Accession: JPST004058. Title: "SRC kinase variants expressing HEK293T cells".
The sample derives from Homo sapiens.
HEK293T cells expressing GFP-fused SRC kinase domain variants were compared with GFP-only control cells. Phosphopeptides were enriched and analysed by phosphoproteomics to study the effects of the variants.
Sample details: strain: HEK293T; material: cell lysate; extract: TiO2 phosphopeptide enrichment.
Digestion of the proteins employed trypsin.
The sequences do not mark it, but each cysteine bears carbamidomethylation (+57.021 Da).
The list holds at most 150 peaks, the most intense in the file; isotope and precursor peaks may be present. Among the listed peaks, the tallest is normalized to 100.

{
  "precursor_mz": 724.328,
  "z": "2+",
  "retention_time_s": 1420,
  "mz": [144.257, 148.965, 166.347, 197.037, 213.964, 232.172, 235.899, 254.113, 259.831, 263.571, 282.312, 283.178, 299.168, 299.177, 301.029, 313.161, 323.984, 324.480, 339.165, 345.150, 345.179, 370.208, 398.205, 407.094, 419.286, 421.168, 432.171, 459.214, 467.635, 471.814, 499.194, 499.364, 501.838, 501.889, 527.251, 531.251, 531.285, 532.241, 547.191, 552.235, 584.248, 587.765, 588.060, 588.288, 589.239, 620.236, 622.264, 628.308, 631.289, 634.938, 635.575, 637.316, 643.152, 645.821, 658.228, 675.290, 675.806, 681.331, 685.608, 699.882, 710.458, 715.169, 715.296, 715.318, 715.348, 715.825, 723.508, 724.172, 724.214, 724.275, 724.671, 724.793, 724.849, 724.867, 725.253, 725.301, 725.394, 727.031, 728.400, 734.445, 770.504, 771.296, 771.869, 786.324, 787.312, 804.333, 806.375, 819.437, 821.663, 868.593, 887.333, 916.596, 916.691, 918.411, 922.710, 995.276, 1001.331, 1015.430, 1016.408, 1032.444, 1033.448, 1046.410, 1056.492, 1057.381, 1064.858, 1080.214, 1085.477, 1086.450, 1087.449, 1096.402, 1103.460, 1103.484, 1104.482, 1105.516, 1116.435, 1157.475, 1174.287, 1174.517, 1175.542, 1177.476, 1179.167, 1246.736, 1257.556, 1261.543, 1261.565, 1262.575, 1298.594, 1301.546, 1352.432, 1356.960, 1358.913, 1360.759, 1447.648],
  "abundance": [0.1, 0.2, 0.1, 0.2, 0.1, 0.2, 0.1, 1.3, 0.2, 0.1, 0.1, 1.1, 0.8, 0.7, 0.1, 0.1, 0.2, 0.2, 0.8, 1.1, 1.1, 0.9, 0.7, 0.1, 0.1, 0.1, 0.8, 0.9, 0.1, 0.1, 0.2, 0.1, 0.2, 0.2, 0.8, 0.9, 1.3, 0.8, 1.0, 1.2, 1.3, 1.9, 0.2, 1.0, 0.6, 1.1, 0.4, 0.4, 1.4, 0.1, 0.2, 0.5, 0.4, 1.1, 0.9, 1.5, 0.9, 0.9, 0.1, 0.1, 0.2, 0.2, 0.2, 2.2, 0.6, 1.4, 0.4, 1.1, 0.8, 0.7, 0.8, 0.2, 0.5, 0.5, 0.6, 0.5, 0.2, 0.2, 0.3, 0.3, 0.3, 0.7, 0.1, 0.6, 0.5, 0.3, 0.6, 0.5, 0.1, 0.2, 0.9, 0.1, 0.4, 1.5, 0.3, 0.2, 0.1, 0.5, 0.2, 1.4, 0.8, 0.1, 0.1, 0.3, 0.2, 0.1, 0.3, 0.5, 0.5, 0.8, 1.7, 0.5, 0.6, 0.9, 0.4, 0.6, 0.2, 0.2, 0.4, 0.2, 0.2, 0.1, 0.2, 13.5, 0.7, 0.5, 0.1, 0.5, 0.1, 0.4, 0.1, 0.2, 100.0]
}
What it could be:
* SVSAADIERY(+79.97)EK | highly likely
Modifications: phosphorylation on Y10 | Monoisotopic mass: 1446.6392 Da | Matched intensity: 74% | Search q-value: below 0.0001 | Protein match: Katanin p60 ATPase-containing subunit A1 (KATNA1, O75449) | Residues: 472-483 | Species: Homo sapiens | Precursor neutral mass: 1446.641 Da
Interpreted peaks:
  1447.648 precursor
  1261.543 y10
  715.318 precursor-18^2+
  587.765 y9^2+
  1103.460 y8
  675.290 y4
  631.289 y10^2+
  715.825 precursor-18^2+ isotope
  1032.444 y7
  552.235 y8^2+
  345.179 b4
  531.251 b6
  459.214 y6^2+
  1033.448 y7 isotope
  398.205 b5-18
  1157.475 y9-17
  786.324 y5-18
  1015.430 y7-17
  1301.546 b11
  787.312 y5-17
  1087.449 y8-17 isotope
  1086.450 y8-17
  622.264 y10-18^2+
  1085.477 y8-18
  804.333 y5
  1174.517 y9